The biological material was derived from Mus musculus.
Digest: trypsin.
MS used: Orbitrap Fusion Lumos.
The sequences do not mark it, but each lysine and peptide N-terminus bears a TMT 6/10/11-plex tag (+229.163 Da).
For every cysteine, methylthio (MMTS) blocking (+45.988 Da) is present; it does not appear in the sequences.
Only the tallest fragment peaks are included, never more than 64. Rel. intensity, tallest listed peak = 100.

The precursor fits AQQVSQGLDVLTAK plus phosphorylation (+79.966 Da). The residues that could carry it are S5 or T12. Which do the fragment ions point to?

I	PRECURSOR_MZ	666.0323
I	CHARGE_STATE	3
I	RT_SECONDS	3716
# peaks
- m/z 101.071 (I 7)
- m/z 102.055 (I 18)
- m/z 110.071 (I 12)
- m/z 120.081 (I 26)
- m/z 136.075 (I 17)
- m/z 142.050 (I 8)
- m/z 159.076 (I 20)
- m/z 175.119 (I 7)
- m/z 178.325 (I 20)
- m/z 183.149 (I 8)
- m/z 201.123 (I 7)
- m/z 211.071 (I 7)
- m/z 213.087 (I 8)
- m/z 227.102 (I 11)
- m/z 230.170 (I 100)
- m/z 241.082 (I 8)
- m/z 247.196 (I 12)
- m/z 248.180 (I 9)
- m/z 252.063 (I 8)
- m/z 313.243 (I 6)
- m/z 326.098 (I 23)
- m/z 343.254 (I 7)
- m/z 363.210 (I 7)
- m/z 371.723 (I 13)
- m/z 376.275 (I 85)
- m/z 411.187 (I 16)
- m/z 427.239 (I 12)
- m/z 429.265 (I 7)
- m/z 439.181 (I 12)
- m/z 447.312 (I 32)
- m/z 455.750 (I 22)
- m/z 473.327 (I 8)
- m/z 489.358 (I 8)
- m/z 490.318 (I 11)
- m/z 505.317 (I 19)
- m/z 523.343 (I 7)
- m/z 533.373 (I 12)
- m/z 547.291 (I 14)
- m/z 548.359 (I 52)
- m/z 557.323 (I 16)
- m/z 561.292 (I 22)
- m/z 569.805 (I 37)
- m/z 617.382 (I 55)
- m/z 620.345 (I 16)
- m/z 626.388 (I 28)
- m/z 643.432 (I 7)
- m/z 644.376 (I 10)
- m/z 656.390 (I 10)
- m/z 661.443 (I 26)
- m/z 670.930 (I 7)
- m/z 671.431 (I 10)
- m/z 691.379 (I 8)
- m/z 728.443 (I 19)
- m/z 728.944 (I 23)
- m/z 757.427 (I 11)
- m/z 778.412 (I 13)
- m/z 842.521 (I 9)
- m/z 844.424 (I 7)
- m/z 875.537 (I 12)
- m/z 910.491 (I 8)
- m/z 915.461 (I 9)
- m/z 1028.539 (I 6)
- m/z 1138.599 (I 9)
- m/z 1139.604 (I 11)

The peptide is AQQVS[Phospho]QGLDVLTAK, with the modification on S5. The modification must be on S5, not on T12, to fit y3 at 548.359, y4 at 661.443 and y6 at 875.537.

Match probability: 99%
Peak identities: imm(Q) 101.071, whole tag 230.170, y1 376.275, b2 429.265, y2 447.312, y3 548.359, b3 557.323, y4-H2O 643.432, b4 656.390, y4 661.443, y6 875.537, b7-H3PO4 910.491, b9-H3PO4 1138.599, b9-H3PO4 isotope 1139.604